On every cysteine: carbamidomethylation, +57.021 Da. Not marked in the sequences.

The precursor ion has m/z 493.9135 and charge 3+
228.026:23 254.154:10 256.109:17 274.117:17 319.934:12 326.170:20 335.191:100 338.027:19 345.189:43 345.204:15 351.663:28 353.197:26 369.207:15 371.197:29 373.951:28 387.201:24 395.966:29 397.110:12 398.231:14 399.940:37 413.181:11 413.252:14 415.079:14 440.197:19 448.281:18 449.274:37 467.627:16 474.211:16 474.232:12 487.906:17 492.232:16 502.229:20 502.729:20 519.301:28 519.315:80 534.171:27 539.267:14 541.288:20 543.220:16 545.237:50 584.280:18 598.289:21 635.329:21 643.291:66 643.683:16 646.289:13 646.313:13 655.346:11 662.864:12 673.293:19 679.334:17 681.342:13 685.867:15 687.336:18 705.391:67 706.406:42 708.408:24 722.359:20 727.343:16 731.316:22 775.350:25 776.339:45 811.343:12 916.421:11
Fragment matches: 274.117 -> a2; 335.191 -> y3; 353.197 -> y6(2+); 413.181 -> b3-NH3; 448.281 -> y4; 487.906 -> precursor-H2O(3+); 519.315 -> y5; 545.237 -> b4; 705.391 -> y6; 775.350 -> b6
Match: DWKDVMWAISTK - 0.90
Mods: none; Formula: C68H102N16O19S; Intensity explained: 27%; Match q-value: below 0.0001; Taxon: Caulobacter vibrioides; Measured neutral mass: 1478.719 Da; Residues the ladder does not order: D1-D4, V5-M6, S10-K12

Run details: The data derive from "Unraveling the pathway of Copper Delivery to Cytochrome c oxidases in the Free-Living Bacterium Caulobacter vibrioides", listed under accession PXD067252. Organism of origin: Caulobacter vibrioides NA1000. Sample conditions: strain: NA1000; material: whole cells. The digest was prepared with trypsin. These spectra were measured on timsTOF Pro.